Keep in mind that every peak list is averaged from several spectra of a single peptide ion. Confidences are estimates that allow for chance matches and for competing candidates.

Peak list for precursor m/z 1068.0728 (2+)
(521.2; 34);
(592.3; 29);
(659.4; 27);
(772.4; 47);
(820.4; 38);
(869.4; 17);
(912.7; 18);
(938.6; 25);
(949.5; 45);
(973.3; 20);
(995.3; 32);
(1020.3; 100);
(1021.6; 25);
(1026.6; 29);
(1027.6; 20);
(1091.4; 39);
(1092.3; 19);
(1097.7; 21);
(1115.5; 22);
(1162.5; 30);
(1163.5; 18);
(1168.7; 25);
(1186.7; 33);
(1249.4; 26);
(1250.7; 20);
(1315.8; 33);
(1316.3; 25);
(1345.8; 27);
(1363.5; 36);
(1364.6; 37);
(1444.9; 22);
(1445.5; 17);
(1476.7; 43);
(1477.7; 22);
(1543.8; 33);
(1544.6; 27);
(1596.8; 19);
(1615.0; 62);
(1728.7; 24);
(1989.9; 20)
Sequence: SPVYLVLNSAAAEEVANFIK
How sure: 0.99
Modifications: none; Chemical formula: C98H155N23O30; Calculated mass: 2134.1310 Da; Matched intensity: 80%; Bond coverage: 12 of 19; Protein: Fumarate reductase (osm1, O13755); Residues whose order the peaks leave open: S1-V6, F18-K20
Peak assignments: {"y9+": 1020.3, "b16+": 1615.0, "b7+": 772.4, "y8+": 949.5, "y14+": 1476.7, "y10+": 1091.4, "y7+": 820.4, "y13+ M+1": 1364.6, "y13+": 1363.5, "y4+": 521.2, "b13+": 1315.8, "b12+": 1186.7, "b15+": 1543.8, "y11+": 1162.5, "b10-H2O+": 1026.6, "y5+": 592.3, "b6+": 659.4, "y12+": 1249.4, "b12-H2O+": 1168.7, "b17+": 1728.7, "y14+ M+1": 1477.7, "b11+": 1115.5, "b14+": 1444.9, "b11-H2O+": 1097.7, "b9+": 973.3, "b10-H2O+ M+1": 1027.6, "y10+ M+1": 1092.3, "b16-H2O+": 1596.8, "y11+ M+1": 1163.5, "b8-NH3+": 869.4}

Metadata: Species of origin: Schizosaccharomyces pombe. Method used for fragmentation: CID. Expect fragment mass errors of up to 0.5 m/z.